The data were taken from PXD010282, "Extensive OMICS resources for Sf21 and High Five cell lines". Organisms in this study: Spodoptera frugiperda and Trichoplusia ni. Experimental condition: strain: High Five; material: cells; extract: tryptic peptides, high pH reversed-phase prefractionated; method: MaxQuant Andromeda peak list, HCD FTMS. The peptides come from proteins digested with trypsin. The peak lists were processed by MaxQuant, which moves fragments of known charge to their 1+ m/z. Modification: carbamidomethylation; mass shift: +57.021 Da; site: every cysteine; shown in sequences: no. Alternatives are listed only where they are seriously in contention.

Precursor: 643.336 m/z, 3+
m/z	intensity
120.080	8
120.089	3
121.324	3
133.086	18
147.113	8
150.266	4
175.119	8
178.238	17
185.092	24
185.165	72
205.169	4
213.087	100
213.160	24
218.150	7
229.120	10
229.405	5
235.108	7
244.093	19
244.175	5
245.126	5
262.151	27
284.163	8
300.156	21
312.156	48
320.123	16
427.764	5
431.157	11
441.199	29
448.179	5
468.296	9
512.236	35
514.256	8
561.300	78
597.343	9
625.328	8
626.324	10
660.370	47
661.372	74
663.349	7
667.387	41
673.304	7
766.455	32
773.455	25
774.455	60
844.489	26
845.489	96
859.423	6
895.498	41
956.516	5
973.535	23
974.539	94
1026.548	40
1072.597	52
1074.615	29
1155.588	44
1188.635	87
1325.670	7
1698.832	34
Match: LVQDFGLEMEVAQHLAK
How sure: firm, 99%
Other candidates: none found
Modified residues: none
Molecular formula: C86H138N22O26S
Calculated mass: 1926.9873 Da
Matched intensity: 27%
Cleavages seen: 10 of 16
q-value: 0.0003
Observed mass: 1926.986 Da
Order taken from the database: L1-V2, Q3-F5, G6-L7, A12-Q13, H14-L15
Peak annotations:
m/z 120.080: F immonium
m/z 147.113: y1
m/z 185.165: a2
m/z 213.160: b2
m/z 218.150: y2
m/z 300.156: internal GLE
m/z 320.123: internal DFG
m/z 468.296: y4
m/z 626.324: y11-NH3++
m/z 663.349: y12++
m/z 667.387: y6
m/z 766.455: y7
m/z 895.498: y8
m/z 1026.548: y9
m/z 1155.588: y10
m/z 1325.670: y12
m/z 1698.832: y15-NH3